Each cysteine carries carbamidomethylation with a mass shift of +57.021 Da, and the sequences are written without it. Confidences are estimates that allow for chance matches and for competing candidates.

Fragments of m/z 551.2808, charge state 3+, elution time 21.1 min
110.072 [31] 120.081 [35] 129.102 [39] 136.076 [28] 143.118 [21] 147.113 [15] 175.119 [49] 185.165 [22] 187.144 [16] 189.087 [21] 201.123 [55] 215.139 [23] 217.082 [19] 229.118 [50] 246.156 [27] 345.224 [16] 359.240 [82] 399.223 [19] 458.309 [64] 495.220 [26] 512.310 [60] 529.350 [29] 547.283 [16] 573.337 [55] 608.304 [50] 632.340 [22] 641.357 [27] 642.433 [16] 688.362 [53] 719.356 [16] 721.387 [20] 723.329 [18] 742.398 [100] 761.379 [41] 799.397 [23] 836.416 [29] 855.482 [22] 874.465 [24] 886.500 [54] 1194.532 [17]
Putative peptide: IDIHEIDQDDVLAR
Chance of being right: 99%
PTMs: none
Formula: C70H114N20O26
Precursor mass error: -0.4 ppm
Explained intensity: 48%
Protein match: Transcriptional regulator, ROK family (VC_2007, Q9KQJ1)
Annotation: y(1) 175.119, y(2) 246.156, y(3) 359.240, y(4) 458.309, y(5) 573.337, y(6) 688.362, b(2) 229.118, b(5) 608.304, b(6) 721.387, b(7) 836.416, b(10) 1194.532, y(7)-NH3 799.397, a(2) 201.123, int(DVLA) 399.223, int(DIHE) 495.220, imm. H 110.072

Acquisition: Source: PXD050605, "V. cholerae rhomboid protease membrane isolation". Organism(s): Vibrio cholerae O1 biovar El Tor str. N16961. Cells lysed by French Press, membranes pelleted by ultracentrifugation, SDS-PAGE gel cut into 10 bands, in-gel trypsin digestion, nanoLC-MS/MS on Orbitrap Fusion Lumos, data-dependent acquisition. Recorded for this sample: strain: N16961; material: membrane fraction; fraction: gel band 10. The enzyme used for digestion was trypsin. Spectra from Orbitrap Fusion Lumos.